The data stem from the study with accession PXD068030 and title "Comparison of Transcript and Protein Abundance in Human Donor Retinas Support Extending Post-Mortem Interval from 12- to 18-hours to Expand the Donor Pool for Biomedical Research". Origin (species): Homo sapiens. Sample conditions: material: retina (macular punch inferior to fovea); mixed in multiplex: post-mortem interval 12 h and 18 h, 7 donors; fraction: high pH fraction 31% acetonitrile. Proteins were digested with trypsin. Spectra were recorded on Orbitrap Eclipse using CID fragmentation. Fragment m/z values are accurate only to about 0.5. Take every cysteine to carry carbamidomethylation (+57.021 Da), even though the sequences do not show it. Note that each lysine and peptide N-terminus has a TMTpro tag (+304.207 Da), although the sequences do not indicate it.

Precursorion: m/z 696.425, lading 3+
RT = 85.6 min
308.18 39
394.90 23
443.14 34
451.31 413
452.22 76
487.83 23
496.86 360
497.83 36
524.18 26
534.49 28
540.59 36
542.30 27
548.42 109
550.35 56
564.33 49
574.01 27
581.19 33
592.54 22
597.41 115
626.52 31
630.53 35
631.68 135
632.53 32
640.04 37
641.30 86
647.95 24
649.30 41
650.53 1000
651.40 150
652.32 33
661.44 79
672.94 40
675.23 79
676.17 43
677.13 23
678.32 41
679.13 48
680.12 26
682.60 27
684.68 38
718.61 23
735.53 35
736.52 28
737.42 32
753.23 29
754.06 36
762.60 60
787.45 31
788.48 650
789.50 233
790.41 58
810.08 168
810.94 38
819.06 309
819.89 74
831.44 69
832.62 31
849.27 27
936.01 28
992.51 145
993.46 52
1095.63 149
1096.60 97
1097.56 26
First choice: SILGLPPLPEDSIK
Assignment confidence: firm
Other possibilities: nothing close
Modified residues: only the fixed ones
Chemical formula: C84[13C]14H165N17[15N]4O27
Calculated mass: 2086.2535 Da
Matched intensity: 68%
From protein: Striatin-interacting protein 1 (STRIP1, Q5VSL9)
Residues: 313-326
Taxon: Homo sapiens
Order not fixed by the main ion series: S1-L3, G4-L5, P6-L8, P9-D11
What each peak is: y1 at 451.31 | y1 M+1 at 452.22 | y6²⁺ at 496.86 | b8²⁺ at 548.42 | y2 at 564.33 | y9-H2O²⁺ at 641.30 | y9²⁺ at 650.53 | y3 at 651.40 | y11²⁺ at 735.53 | b5 at 788.48 | b5 M+1 at 789.50 | b13-H2O²⁺ at 810.08 | b13²⁺ at 819.06 | y6 at 992.51 | y6 M+1 at 993.46 | b8 at 1095.63 | b8 M+1 at 1096.60